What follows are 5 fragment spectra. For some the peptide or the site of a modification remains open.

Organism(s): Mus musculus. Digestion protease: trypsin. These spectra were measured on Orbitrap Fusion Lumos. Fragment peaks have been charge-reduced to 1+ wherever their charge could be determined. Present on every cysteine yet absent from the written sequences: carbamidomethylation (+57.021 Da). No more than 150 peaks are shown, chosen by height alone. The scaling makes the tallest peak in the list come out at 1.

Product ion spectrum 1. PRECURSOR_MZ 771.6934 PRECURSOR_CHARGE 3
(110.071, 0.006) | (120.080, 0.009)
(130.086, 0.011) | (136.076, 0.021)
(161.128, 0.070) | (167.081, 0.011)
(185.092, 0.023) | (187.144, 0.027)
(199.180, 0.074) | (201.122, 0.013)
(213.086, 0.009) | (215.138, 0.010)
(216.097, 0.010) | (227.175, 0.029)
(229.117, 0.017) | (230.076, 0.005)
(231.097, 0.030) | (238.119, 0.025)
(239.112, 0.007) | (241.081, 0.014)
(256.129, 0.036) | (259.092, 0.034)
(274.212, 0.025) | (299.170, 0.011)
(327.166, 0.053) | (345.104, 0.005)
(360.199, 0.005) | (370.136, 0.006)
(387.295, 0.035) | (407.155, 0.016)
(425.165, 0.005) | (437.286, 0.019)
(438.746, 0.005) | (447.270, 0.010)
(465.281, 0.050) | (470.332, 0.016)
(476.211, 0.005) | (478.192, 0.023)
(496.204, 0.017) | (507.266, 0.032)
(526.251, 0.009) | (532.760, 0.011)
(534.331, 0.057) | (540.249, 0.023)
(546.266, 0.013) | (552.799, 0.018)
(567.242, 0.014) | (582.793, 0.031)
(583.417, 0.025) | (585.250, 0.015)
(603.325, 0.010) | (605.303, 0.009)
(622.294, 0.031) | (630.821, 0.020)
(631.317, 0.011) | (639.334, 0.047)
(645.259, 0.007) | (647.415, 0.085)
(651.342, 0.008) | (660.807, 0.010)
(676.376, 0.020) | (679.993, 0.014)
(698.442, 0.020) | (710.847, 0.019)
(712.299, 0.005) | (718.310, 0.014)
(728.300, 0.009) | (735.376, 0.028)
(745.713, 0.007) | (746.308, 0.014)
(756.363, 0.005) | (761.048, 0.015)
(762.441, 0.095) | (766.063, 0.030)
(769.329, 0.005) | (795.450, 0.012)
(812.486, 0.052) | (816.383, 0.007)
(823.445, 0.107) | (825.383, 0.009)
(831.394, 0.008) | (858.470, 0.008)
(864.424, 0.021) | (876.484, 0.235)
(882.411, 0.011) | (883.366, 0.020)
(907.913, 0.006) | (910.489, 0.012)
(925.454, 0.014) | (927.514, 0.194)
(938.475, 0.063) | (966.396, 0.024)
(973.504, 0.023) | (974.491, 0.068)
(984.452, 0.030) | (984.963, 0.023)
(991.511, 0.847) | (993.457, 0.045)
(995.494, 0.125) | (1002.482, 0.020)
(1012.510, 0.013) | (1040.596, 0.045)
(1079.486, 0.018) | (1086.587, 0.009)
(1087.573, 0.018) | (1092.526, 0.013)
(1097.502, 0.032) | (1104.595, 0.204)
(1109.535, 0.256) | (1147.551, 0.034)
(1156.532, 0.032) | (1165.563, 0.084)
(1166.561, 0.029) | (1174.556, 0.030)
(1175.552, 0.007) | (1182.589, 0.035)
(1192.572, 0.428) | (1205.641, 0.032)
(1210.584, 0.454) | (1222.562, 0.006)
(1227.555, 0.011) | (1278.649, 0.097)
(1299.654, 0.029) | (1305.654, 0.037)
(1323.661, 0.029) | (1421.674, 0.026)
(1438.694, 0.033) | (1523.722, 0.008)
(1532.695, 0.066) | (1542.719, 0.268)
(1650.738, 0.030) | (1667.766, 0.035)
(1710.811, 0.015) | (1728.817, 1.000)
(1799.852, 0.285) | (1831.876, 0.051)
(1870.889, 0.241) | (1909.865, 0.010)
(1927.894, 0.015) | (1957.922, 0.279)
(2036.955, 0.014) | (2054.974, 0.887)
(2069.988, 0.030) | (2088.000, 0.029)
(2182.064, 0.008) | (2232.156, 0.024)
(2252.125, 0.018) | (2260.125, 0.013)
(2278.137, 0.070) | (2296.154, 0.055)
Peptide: unassigned

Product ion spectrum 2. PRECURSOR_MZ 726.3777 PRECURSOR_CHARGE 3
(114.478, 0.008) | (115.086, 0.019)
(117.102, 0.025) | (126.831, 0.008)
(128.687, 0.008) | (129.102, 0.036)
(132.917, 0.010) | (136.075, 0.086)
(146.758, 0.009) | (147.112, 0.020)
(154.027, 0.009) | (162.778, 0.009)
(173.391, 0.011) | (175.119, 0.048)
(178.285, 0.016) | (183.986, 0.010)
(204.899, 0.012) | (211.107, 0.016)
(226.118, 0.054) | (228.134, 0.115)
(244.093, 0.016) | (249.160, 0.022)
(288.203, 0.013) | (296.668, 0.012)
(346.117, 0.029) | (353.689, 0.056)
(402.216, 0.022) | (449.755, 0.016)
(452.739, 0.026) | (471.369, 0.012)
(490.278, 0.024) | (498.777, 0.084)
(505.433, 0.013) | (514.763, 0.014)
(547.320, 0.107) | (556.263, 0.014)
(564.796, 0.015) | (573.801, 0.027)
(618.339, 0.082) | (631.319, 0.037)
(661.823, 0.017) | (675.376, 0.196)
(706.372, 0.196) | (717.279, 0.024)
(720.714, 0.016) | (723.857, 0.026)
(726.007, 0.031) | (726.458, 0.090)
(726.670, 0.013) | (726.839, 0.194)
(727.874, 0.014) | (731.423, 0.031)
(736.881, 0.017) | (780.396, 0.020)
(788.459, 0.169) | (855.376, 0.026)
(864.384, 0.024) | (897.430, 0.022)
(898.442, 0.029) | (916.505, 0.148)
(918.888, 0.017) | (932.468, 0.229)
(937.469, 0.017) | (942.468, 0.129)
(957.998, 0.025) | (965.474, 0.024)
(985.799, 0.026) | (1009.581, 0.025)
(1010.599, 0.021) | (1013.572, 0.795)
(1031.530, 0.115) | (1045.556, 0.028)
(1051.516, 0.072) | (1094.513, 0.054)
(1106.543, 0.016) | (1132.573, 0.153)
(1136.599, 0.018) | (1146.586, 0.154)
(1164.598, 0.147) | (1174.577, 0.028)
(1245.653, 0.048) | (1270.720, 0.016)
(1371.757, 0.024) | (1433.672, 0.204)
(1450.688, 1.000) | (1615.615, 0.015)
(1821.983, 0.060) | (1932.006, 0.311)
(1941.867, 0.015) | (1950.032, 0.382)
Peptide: K(+27.99)IHNANPELTDGQIQAMLR, 35% or (+27.99)-KIHNANPELTDGQIQAMLR, 10%
Marked peaks for the leading candidate: 932.468 is b8 | 706.372 is b6 | 1146.586 is b10 | 1132.573 is y10 | 916.505 is y8 | 1031.530 is y9 | 618.339 is y5 | 353.689 is b6(2+) | 1245.653 is y11 | 175.119 is y1 | 631.319 is b11(2+) | 129.102 is a1 | 731.423 is y6 | 1045.556 is b9 | 573.801 is b10(2+) | 723.857 is b13(2+) | 490.278 is y4 | 402.216 is b7(2+) | 780.396 is b14(2+) | 720.714 is prec-NH3(3+) | 564.796 is b10-H2O(2+) | 514.763 is b9-NH3(2+) | 556.263 is PELTD internal | 288.203 is y2 | 296.668 is b5(2+)

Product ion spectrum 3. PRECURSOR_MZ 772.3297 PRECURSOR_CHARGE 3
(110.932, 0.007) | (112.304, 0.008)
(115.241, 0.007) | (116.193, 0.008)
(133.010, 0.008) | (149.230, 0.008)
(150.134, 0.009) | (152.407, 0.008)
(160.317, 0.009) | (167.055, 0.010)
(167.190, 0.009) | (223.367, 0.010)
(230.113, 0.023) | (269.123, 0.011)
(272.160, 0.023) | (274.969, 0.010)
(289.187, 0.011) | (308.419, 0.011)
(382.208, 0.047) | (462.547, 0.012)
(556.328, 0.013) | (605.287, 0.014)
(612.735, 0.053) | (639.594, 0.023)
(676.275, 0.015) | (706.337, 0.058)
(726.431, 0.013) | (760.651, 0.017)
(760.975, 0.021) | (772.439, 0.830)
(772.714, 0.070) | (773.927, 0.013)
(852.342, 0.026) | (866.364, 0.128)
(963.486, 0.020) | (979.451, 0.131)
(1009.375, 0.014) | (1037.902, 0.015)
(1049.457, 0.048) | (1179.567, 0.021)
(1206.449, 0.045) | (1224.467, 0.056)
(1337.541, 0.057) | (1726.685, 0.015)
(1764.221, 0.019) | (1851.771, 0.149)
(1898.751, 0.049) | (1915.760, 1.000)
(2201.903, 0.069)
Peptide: LGTQPDSASSTYQENYEQM(+15.99)K plus a sodium ion in place of a proton (+21.982 Da), site not determined, 40%
Marked peaks: 1915.760 is y16 | 1851.771 is y16-CH4SO | 2201.903 is y19 | 1898.751 is y16-NH3 | 382.208 is b4-H2O | 852.342 is y14(2+) | 230.113 is TQ internal | 272.160 is b3

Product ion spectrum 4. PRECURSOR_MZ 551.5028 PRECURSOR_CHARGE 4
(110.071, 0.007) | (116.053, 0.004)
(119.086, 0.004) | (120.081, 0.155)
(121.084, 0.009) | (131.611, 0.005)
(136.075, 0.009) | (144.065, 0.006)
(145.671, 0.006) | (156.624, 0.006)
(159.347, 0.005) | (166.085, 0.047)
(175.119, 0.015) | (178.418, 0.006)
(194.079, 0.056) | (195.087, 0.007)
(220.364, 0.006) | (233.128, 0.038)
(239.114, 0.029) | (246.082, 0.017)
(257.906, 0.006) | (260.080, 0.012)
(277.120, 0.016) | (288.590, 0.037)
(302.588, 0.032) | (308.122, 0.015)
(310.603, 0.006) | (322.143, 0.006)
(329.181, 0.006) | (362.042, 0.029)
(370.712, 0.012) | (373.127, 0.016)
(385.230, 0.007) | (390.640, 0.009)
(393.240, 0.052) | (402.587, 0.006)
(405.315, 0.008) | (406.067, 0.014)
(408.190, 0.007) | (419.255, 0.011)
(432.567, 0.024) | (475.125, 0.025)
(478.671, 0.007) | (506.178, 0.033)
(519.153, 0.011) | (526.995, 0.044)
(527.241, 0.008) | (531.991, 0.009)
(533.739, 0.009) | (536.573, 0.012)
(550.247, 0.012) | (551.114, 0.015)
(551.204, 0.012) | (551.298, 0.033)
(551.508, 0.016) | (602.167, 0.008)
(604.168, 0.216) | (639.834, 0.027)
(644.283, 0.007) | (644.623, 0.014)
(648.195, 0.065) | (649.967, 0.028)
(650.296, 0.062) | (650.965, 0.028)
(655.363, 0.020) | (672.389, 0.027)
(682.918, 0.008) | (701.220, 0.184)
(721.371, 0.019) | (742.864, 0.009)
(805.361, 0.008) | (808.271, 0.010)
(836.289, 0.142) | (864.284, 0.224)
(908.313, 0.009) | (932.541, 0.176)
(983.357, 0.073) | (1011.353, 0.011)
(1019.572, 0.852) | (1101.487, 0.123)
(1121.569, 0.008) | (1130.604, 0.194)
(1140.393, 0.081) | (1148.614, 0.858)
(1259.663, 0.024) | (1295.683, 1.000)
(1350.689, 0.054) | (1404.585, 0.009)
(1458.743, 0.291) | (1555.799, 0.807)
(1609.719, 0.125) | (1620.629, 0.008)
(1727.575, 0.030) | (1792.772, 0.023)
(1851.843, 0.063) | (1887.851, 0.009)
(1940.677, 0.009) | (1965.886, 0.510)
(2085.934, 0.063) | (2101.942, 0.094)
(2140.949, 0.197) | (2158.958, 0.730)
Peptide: unknown

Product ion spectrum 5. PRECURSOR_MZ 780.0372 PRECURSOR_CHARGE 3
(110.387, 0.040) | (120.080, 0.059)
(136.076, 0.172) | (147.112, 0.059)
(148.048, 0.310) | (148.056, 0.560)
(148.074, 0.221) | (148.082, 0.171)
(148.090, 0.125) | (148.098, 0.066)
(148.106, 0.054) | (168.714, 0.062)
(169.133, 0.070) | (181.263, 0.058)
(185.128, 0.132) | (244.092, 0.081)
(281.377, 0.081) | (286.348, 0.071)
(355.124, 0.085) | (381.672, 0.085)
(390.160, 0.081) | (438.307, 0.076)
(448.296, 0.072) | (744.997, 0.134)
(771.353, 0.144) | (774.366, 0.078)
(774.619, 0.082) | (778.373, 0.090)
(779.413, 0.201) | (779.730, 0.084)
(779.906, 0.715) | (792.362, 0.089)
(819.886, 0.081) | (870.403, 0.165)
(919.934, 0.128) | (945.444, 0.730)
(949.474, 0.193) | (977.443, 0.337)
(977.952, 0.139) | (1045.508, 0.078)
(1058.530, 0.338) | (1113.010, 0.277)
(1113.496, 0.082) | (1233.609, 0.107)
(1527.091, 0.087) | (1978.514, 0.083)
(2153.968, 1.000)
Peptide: LAAEDVTFIGPDTHAIQAM(+15.99)GDK with a sodium ion in place of a proton (+21.982 Da) (unlocalised), 40%
Marked peaks: 2153.968 is y20 | 977.443 is y18(2+) | 1113.010 is y21(2+) | 870.403 is y16(2+) | 977.952 is y18(2+) isotope | 185.128 is b2 | 919.934 is y17(2+) | 778.373 is y7 | 819.886 is y15(2+) | 774.366 is prec-NH3(3+) | 120.080 is imm F | 147.112 is y1